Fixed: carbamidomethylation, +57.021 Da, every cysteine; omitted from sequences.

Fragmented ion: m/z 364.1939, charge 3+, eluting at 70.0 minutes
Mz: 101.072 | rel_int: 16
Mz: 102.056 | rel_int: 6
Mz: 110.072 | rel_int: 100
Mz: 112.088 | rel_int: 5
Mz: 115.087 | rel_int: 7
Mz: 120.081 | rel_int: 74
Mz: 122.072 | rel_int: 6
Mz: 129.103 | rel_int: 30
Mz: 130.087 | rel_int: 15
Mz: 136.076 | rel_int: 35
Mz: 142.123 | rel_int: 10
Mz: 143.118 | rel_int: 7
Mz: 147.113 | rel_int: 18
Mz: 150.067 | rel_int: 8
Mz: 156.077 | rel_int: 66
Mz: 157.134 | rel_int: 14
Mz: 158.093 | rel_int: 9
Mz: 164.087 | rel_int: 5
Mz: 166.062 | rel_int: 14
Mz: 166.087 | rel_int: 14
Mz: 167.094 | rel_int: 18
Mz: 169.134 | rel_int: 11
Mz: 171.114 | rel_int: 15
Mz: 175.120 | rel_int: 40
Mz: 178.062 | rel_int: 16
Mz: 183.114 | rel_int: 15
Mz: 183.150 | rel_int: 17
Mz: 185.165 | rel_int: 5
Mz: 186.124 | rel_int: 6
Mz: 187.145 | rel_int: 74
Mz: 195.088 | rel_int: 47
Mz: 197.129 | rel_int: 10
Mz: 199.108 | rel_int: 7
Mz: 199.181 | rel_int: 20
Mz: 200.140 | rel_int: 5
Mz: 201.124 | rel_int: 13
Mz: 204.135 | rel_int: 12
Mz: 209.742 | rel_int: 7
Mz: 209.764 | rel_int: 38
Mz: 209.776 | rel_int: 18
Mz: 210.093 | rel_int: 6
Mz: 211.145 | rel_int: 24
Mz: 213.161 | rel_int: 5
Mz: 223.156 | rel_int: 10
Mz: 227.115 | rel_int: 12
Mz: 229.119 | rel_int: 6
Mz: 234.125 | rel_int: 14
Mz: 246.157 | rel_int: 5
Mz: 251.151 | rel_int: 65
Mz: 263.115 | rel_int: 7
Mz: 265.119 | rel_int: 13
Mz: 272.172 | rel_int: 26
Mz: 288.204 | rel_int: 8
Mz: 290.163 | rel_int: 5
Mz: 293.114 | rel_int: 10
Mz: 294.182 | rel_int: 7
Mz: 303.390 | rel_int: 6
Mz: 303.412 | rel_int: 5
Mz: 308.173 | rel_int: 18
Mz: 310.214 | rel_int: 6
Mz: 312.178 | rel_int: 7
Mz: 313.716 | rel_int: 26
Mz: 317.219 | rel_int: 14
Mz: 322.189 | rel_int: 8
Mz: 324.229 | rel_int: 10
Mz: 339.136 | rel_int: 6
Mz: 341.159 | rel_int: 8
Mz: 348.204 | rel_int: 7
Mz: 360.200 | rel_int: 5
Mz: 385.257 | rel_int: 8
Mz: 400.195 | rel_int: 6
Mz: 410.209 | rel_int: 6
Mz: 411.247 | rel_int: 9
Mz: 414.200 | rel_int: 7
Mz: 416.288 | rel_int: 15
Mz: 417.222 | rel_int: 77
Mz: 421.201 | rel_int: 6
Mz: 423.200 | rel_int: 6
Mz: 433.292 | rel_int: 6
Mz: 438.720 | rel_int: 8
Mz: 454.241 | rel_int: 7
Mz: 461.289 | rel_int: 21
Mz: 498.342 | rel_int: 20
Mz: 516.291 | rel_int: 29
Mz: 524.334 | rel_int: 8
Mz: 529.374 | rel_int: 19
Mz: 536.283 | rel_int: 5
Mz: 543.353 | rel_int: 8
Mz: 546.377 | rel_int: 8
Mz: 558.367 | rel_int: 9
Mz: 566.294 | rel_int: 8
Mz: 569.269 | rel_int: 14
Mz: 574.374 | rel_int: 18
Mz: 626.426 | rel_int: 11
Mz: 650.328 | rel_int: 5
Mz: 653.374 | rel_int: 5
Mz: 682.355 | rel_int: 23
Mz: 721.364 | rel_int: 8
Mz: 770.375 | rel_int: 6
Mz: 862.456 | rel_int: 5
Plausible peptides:
  TIGHLDINAH | 0.98
Molecular formula: C47H75N15O15
Precursor error: +2.9 ppm
Matched intensity: 22%
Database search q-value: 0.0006
Protein: Glutamate dehydrogenase, mitochondrial (Gdh, P54385)
Precursor neutral mass: 1089.560 Da
Cleavage: one end was not made by the enzyme
Order not shown by the fragments: T1-I2
Assignments: 110.072 immonium H | 156.077 y1 | 187.145 a2 | 197.129 b2-H2O | 227.115 y2 | 308.173 internal-IGH | 341.159 y3 | 410.209 y7(2+) | 414.200 internal-DINA | 423.200 internal-GHLD | 438.720 y8(2+) | 454.241 y4 | 569.269 y5 | 682.355 y6

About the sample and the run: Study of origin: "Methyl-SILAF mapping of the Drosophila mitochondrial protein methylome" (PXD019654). The sample analysed here came from Drosophila melanogaster. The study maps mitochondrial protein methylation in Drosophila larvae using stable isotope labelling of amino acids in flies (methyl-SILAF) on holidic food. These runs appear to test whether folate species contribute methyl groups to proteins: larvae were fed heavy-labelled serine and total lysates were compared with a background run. The peptides come from proteins digested with trypsin. Fragmentation method: HCD.